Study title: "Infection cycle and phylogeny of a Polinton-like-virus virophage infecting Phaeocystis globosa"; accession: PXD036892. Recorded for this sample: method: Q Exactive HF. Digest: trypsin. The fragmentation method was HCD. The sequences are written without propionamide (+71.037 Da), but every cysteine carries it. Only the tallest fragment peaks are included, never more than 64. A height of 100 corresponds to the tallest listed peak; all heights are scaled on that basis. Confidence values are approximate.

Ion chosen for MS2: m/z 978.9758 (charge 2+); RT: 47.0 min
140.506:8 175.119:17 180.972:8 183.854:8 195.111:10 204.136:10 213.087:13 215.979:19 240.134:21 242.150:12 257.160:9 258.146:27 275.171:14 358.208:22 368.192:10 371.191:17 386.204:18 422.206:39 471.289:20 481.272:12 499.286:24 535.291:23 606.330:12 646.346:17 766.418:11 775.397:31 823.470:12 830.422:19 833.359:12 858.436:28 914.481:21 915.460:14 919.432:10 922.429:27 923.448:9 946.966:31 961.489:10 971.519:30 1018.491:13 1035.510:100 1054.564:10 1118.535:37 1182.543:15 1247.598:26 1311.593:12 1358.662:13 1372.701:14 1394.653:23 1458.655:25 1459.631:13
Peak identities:
y2: 275.171
y3: 422.206
y4: 535.291
y5: 606.330
y10: 1035.510
y11: 1182.543
y12: 1311.593
y13: 1458.655
b2: 258.146
b3: 386.204
b4: 499.286
b5: 646.346
b6: 775.397
b7: 922.429
y2-H2O: 257.160
y10-CH4SO: 971.519
y10-NH3: 1018.491
y12-CH4SO: 1247.598
y13-CH4SO: 1394.653
b2-H2O: 240.134
b3-H2O: 368.192
b4-H2O: 481.272
b7-CH4SO: 858.436
b13-CH4SO: 1358.662
a3: 358.208
a4: 471.289
internal-QI: 242.150
internal-EQI: 371.191
Sequence: KEQIFEM[Oxidation]PTSGSAIM[Oxidation]QK [0.99]
Mods: oxidation on M7 and oxidation on M15
Elemental formula: C83H137N21O29S2
Theoretical neutral mass: 1955.9333 Da
Share of listed intensity explained: 67%
Bond coverage: 10 of 16
Order not shown by the fragments: K1-E2, P8-S12, Q16-K17